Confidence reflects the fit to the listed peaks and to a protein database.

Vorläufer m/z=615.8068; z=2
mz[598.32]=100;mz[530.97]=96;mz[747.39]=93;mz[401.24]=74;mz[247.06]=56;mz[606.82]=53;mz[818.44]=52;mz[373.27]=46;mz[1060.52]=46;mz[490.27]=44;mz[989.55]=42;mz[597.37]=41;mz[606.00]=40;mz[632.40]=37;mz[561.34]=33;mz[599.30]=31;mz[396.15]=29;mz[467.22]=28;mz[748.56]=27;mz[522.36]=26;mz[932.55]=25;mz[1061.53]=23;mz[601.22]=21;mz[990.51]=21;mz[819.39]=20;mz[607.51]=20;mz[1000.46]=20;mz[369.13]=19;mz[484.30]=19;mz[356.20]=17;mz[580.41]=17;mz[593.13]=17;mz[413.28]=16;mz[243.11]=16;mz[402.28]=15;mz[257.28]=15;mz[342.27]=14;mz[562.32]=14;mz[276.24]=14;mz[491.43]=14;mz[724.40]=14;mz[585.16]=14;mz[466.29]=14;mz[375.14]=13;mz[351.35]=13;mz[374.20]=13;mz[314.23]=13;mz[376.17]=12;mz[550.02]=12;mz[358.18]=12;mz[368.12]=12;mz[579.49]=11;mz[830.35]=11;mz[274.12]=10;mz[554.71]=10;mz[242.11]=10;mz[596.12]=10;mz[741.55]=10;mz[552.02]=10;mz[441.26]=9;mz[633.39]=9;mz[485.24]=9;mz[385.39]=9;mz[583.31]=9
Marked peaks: 242.11 -> b3; 276.24 -> y2; 375.14 -> y3; 396.15 -> b5-NH3; 413.28 -> b5; 466.29 -> b6-H2O; 484.30 -> b6; 490.27 -> y4; 491.43 -> y4 13C; 530.97 -> y11 2+; 561.34 -> y5; 562.32 -> y5 13C; 580.41 -> y12 2+; 606.82 -> p-H2O 2+; 632.40 -> y6; 633.39 -> y6 13C; 724.40 -> b9-NH3; 747.39 -> y7; 748.56 -> y7 13C; 818.44 -> y8; 819.39 -> y8 13C; 932.55 -> y9; 989.55 -> y10; 990.51 -> y10 13C; 1060.52 -> y11; 1061.53 -> y11 13C
ID: AVAGNADAADVTR, 0.99
Chemical formula: C49H83N17O20 | Monoisotopic mass: 1229.6000 Da | Intensity explained: 49% | Bonds covered: 11 of 12 | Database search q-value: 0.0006 | Peptide ends: one end was not made by the enzyme | Stretches of unproven order: T12-R13

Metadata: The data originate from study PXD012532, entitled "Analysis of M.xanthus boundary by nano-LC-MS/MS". Sample: Myxococcus xanthus DK 1622. Colony cells at interaction zone scraped from CTT agar, sonicated in PBS, reduced/alkylated, filter desalted, trypsin in-solution digest, ZipTip C18; nano-LC C18 (Reprosil) 120 min gradient, LTQ Orbitrap Velos Pro, DDA top10 CID. Sample conditions: strain: DK1622; material: colony cells from interaction zone; medium: CTT agar (1.5%); pairing: wild type with wild type (non-boundary); genotype: wild type. Enzyme used for proteolysis: trypsin. How were the spectra acquired? On LTQ Orbitrap Velos, using CID. Low-resolution MS/MS; allow 0.5 m/z on fragment masses.